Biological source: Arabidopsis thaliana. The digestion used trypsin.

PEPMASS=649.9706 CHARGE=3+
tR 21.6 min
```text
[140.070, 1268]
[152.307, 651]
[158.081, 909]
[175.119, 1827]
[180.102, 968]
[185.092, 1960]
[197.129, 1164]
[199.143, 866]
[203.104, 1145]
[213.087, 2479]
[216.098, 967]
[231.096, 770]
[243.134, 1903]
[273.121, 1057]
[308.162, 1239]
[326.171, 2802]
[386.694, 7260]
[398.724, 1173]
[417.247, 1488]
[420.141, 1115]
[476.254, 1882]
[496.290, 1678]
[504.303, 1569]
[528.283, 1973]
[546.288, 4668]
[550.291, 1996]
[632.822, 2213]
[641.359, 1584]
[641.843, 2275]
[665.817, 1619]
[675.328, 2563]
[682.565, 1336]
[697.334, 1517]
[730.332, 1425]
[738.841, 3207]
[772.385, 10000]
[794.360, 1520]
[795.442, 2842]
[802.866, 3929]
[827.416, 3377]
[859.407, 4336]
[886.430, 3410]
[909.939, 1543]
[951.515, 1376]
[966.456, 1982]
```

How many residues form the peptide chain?
Number of residues: 16.

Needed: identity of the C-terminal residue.
It is arginine (R).

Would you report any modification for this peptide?
Yes, specifically oxidation on M8.

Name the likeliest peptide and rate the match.
ETLEEQGM[+15.9949]KNPEEIER - near certain

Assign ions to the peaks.
- y1, 175.119
- a2, 203.104
- b2-H2O, 213.087
- b2, 231.096
- internal-LE, 243.134
- b3-H2O, 326.171
- y6(2+), 386.694
- y3, 417.247
- y4-H2O, 528.283
- y4, 546.288
- y5, 675.328
- b6, 730.332
- y6, 772.385
- y13-NH3(2+), 794.360
- y13(2+), 802.866
- y14(2+), 859.407
- y7, 886.430
- y15(2+), 909.939